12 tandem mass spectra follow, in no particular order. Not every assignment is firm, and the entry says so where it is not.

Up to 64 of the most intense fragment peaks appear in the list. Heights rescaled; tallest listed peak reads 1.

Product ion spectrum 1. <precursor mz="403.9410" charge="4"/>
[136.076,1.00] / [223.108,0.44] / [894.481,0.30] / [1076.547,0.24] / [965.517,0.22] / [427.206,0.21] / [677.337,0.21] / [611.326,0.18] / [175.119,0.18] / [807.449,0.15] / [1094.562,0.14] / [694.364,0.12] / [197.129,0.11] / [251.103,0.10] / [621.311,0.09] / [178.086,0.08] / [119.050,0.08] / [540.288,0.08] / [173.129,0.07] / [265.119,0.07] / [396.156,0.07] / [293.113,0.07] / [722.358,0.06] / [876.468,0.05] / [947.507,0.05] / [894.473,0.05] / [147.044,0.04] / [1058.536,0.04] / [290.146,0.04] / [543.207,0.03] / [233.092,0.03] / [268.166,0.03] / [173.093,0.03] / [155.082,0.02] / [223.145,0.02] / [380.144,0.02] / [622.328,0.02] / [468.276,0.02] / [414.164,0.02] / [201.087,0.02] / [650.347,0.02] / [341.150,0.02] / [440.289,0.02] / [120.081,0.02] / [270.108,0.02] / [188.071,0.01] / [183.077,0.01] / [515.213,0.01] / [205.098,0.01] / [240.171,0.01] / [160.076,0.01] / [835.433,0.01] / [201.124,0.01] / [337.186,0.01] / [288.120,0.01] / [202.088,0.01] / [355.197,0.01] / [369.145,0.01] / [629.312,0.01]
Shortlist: no confident match
Observed mass: 1611.735 Da

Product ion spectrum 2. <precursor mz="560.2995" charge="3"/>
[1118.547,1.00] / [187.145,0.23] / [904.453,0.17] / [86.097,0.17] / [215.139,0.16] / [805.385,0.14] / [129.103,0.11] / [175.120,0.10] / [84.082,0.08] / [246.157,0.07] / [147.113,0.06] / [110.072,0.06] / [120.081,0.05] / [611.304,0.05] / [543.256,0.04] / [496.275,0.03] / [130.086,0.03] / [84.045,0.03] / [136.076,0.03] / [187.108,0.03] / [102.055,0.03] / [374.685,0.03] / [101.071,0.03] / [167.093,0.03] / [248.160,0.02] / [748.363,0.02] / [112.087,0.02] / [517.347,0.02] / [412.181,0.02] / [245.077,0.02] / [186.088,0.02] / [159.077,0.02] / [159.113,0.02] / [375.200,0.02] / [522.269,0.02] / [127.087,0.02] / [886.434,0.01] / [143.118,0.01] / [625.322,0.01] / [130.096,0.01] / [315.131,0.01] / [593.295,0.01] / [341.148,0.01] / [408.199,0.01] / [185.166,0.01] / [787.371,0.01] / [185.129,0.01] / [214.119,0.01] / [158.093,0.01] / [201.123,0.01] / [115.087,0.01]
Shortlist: no reliable match
Observed mass: 1677.877 Da

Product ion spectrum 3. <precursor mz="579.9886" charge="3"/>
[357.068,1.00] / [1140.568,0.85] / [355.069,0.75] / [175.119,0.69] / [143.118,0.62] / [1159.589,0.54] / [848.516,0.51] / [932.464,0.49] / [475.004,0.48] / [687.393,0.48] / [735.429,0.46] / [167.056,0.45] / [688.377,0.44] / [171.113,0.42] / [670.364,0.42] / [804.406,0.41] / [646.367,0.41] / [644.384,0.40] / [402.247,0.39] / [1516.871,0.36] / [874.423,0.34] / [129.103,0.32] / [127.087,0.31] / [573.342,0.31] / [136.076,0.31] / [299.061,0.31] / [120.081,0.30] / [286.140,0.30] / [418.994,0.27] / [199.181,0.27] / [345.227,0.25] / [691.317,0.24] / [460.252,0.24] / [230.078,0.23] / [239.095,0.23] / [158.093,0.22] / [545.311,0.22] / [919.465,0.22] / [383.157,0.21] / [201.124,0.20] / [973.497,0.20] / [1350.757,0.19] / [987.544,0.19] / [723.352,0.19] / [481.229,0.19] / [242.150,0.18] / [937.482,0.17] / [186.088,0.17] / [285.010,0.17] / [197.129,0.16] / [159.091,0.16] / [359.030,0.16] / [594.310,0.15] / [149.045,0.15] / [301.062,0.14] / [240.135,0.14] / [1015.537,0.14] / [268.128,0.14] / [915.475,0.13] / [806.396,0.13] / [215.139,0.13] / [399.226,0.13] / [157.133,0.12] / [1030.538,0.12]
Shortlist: unknown
Observed mass: 1736.944 Da

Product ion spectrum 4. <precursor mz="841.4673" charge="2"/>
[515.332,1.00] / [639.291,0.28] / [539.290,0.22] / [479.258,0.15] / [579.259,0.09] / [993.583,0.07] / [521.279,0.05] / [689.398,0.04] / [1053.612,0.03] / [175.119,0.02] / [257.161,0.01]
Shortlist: none found
Observed mass: 1680.920 Da

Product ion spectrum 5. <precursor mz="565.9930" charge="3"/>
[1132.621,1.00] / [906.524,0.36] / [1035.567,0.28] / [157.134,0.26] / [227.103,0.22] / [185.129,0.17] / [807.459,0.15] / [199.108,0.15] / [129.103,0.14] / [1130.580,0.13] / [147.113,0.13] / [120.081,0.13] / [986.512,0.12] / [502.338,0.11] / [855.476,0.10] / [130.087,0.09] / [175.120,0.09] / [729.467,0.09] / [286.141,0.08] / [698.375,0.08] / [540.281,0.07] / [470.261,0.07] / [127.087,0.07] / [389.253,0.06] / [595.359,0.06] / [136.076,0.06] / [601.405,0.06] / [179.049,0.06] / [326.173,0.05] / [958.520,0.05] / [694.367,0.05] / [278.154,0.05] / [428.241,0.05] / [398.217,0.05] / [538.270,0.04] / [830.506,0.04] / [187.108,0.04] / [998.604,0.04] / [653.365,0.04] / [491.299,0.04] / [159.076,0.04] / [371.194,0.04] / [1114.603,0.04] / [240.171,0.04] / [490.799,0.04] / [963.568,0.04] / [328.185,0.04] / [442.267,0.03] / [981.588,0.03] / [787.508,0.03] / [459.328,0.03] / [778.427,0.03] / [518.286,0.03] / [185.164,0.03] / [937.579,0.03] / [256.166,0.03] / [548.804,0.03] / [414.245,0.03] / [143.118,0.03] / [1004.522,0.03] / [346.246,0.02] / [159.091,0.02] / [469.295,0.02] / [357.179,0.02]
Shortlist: unknown
Observed mass: 1694.957 Da

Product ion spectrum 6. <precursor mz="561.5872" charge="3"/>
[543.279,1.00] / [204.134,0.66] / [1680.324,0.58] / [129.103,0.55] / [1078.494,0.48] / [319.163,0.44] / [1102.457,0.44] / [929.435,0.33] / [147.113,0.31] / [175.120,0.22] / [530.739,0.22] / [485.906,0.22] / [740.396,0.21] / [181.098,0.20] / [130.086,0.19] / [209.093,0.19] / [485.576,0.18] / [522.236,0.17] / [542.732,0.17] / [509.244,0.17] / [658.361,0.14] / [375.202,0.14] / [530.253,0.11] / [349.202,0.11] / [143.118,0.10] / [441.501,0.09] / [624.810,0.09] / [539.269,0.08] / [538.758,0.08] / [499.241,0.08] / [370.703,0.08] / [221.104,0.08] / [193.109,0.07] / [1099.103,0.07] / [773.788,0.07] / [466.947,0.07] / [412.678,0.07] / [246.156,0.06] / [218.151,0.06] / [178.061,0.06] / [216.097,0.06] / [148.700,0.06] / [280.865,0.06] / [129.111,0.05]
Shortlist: none found
Observed mass: 1681.740 Da

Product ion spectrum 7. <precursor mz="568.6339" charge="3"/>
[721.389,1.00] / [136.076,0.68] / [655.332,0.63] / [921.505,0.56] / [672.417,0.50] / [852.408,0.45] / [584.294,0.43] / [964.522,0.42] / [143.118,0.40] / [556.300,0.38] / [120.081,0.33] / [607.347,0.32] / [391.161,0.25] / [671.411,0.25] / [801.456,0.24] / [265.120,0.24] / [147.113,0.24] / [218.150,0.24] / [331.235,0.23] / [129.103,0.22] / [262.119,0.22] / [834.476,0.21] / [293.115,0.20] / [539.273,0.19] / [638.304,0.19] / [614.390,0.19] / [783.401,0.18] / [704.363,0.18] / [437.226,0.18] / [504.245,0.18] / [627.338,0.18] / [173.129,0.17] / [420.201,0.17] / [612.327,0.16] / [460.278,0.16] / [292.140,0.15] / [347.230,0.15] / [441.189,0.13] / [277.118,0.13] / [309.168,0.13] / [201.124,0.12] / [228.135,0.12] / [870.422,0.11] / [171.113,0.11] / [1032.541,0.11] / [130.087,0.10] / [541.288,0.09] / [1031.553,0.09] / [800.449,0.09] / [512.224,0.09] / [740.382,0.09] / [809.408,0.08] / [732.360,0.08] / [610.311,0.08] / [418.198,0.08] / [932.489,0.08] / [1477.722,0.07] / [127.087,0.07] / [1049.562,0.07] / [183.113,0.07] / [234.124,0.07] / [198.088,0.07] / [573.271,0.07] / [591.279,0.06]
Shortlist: no confident match
Observed mass: 1702.880 Da

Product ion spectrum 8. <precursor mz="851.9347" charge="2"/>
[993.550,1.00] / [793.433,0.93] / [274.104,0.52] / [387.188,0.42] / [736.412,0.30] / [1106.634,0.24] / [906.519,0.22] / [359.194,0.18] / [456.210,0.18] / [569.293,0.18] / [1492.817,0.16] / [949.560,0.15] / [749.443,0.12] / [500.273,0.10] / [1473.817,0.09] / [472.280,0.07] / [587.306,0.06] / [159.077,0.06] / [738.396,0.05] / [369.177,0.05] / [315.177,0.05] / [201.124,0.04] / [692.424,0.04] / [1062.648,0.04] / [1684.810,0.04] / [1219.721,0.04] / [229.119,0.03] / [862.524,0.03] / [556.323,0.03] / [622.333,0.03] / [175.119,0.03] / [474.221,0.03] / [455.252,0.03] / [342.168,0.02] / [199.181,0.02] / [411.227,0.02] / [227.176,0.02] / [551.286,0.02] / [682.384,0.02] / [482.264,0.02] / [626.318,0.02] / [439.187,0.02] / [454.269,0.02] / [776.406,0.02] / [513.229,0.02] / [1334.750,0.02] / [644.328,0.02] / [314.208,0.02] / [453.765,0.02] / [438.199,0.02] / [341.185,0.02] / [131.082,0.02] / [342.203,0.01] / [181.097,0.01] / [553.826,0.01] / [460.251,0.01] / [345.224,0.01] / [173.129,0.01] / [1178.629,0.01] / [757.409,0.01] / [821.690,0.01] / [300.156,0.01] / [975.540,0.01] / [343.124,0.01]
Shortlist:
1. LSASIGFM(+15.99)SKM(+15.99)TNKR (confidence 90%)
Modifications: oxidation on M8 and oxidation on M11; Bonds covered: 5 of 14; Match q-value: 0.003; Observed mass: 1701.855 Da; Stretches of unproven order: L1-S2, A3-S4, G6-S9, K10-K14
Labelled peaks: 793.433 y(6), 359.194 b(4), 472.280 b(5), 201.124 b(2), 175.119 y(1), 454.269 b(5)-H2O, 776.406 y(6)-NH3, 341.185 b(4)-H2O, 173.129 a(2)

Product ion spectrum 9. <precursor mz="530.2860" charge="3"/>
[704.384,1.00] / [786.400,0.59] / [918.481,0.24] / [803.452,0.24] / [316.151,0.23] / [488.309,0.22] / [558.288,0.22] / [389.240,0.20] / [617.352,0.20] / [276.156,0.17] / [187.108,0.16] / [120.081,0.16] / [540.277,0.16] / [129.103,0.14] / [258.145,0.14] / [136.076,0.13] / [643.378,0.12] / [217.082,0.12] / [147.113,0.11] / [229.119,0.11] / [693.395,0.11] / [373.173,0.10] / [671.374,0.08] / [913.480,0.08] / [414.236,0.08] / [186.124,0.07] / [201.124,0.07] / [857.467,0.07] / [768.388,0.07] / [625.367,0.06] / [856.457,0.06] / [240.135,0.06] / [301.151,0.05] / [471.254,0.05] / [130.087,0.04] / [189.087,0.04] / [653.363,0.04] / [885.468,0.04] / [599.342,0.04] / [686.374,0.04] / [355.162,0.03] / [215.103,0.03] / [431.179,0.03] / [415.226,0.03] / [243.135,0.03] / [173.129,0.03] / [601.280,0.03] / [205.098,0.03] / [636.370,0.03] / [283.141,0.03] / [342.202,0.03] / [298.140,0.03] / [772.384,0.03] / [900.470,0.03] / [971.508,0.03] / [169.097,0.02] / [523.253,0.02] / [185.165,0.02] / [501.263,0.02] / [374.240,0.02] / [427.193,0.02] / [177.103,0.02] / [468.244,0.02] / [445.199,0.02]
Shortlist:
1. GKDLGSLDVSEVIEK (confidence 99%)
Modifications: none; Bonds covered: 13 of 14; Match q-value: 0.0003; Observed mass: 1587.836 Da; Stretches of unproven order: G1-K2
Labelled peaks: 704.384 y(6), 786.400 b(8), 918.481 y(8), 803.452 y(7), 316.151 SLD internal, 488.309 y(4), 558.288 b(6), 389.240 y(3), 617.352 y(5), 276.156 y(2), 187.108 VS internal, 540.277 b(6)-H2O, 129.103 y(1)-H2O, 258.145 y(2)-H2O, 643.378 a(7), 217.082 SE internal, 147.113 y(1), 229.119 DL internal, 373.173 DLGS internal, 671.374 b(7), 414.236 b(4), 186.124 b(2), 201.124 SL internal, 768.388 b(8)-H2O, 301.151 b(3), 471.254 b(5), 130.087 y(1)-NH3, 189.087 SE-CO internal, 653.363 b(7)-H2O, 885.468 b(9), 599.342 y(5)-H2O, 686.374 y(6)-H2O, 215.103 DV internal, 431.179 DVSE internal, 243.135 IE internal, 173.129 SL-CO internal, 283.141 b(3)-H2O, 342.202 EVI internal, 298.140 SLD-H2O internal, 900.470 y(8)-H2O, 169.097 b(2)-NH3

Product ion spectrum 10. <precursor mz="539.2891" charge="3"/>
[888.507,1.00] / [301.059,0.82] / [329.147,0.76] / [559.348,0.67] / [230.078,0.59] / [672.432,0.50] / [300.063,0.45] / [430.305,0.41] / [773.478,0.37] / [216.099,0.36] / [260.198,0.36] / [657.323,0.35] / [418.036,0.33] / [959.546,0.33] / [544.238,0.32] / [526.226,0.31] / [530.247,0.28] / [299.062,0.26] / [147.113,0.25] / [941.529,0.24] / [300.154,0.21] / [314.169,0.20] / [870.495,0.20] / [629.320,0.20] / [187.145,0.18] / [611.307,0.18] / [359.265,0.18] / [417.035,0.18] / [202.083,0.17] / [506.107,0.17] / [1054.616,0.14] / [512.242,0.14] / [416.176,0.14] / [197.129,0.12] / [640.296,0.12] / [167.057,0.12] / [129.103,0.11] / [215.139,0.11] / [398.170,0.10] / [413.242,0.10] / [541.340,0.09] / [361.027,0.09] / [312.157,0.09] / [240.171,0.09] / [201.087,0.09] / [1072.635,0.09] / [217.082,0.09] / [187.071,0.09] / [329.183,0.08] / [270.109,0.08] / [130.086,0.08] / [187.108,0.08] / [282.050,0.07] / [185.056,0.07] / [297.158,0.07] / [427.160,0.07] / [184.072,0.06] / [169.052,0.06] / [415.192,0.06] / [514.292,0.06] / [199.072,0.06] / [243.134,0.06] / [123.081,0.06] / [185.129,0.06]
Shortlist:
1. NDVSQLADTLEAVLK (confidence 99%)
Modifications: none; Bonds covered: 13 of 14; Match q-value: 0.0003; Organism: Enterobacter cloacae; Observed mass: 1614.845 Da; Stretches of unproven order: N1-D2
Labelled peaks: 888.507 y(8), 329.147 b(3), 559.348 y(5), 230.078 b(2), 672.432 y(6), 430.305 y(4), 773.478 y(7), 216.099 SQ internal, 260.198 y(2), 657.323 b(6), 959.546 y(9), 544.238 b(5), 526.226 b(5)-H2O, 147.113 y(1), 941.529 y(9)-H2O, 300.154 LAD internal, 870.495 y(8)-H2O, 187.145 TL-CO internal, 359.265 y(3), 202.083 a(2), 1054.616 y(10)-H2O, 416.176 b(4), 197.129 TL-H2O internal, 640.296 b(6)-NH3, 129.103 y(1)-H2O, 215.139 TL internal, 398.170 b(4)-H2O, 413.242 LEAV internal, 541.340 y(5)-H2O, 201.087 EA internal, 1072.635 y(10), 217.082 DT internal, 187.071 AD internal, 329.183 SQL internal, 130.086 y(1)-NH3, 187.108 VS internal, 199.072 DT-H2O internal, 243.134 LE internal, 185.129 LA internal

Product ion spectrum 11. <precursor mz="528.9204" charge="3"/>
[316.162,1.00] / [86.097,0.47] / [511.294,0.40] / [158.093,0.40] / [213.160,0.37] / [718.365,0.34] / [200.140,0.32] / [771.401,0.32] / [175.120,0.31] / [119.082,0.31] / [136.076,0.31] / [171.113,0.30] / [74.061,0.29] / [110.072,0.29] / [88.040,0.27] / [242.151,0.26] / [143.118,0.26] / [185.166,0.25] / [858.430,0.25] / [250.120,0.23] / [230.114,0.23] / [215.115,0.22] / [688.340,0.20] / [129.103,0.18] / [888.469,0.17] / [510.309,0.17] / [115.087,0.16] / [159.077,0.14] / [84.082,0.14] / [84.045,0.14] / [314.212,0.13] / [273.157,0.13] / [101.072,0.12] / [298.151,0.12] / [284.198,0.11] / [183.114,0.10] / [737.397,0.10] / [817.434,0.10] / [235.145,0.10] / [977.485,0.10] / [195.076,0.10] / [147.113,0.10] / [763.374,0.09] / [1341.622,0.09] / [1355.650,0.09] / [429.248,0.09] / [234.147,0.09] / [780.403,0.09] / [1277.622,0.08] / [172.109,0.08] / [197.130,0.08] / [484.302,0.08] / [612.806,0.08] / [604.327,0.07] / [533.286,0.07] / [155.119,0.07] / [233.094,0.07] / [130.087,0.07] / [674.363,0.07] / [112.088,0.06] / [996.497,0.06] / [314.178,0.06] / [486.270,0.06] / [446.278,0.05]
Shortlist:
1. TQMSAAHSPEQIER (confidence 90%)
Modifications: none; Bonds covered: 6 of 13; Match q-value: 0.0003; Observed mass: 1583.739 Da; Stretches of unproven order: T1-Q2, S4-H7, P9-E10, Q11-E13
Labelled peaks: 86.097 imm. L/I, 158.093 y(1)-NH3, 771.401 y(6), 175.120 y(1), 74.061 a(1), 110.072 imm. H, 858.430 y(7), 230.114 b(2), 84.045 imm. E-H2O, 273.157 y(4)++, 101.072 imm. Q, 977.485 y(8)-H2O, 1355.650 y(12), 612.806 y(11)++, 112.088 imm. R-NH3

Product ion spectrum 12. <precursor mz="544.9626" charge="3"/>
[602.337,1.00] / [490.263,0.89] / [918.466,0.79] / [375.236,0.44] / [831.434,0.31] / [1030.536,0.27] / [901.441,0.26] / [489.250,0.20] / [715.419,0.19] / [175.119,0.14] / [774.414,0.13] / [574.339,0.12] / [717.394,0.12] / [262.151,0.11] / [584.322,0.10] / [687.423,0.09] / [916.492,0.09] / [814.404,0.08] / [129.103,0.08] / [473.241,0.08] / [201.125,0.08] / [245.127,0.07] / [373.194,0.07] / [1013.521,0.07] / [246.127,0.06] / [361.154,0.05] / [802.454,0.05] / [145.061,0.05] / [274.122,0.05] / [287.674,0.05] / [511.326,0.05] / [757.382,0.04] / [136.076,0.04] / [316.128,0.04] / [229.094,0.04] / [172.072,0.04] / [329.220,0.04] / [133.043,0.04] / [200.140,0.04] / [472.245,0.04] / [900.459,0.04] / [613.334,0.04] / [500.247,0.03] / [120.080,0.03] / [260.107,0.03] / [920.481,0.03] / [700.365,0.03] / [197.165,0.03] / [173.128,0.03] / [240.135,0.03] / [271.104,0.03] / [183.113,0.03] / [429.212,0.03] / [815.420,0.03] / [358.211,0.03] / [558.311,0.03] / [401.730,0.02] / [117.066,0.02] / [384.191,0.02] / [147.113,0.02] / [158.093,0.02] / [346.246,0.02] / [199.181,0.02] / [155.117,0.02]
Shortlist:
1. KTVC(+57.02)IISGGNIDLSR (confidence 99%)
Modifications: carbamidomethylation on C4; Bonds covered: 12 of 14; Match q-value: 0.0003; Observed mass: 1631.866 Da; Stretches of unproven order: K1-V3
Labelled peaks: 602.337 b(5), 490.263 y(4), 918.466 y(9), 375.236 y(3), 831.434 y(8), 1030.536 b(10), 901.441 y(9)-NH3, 489.250 b(4), 715.419 b(6), 175.119 y(1), 774.414 y(7), 574.339 a(5), 717.394 y(6), 262.151 y(2), 584.322 b(5)-H2O, 687.423 a(6), 916.492 b(9), 814.404 y(8)-NH3, 473.241 y(4)-NH3, 201.125 TV internal, 245.127 b(4)++, 373.194 VC(+57.02)I internal, 1013.521 b(10)-NH3, 246.127 C(+57.02)I-CO internal, 361.154 TVC(+57.02) internal, 802.454 b(7), 145.061 SG internal, 274.122 C(+57.02)I internal, 757.382 y(7)-NH3, 316.128 SGGN internal, 229.094 GGN internal, 172.072 GN internal, 329.220 b(3), 133.043 imm. C(cam), 900.459 y(9)-H2O, 260.107 VC(+57.02) internal, 700.365 y(6)-NH3, 173.128 TV-CO internal, 183.113 TV-H2O internal, 358.211 b(6)++, 401.730 b(7)++, 117.066 SG-CO internal, 158.093 y(1)-NH3

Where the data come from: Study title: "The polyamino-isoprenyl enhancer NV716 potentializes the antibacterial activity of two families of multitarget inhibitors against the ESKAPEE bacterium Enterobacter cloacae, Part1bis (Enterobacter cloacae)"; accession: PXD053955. The specimen is from Enterobacter cloacae. The protease used was trypsin. Measurements were performed with Q Exactive Plus as the instrument. Where isotope peaks gave a fragment's charge, it was converted to its singly charged m/z.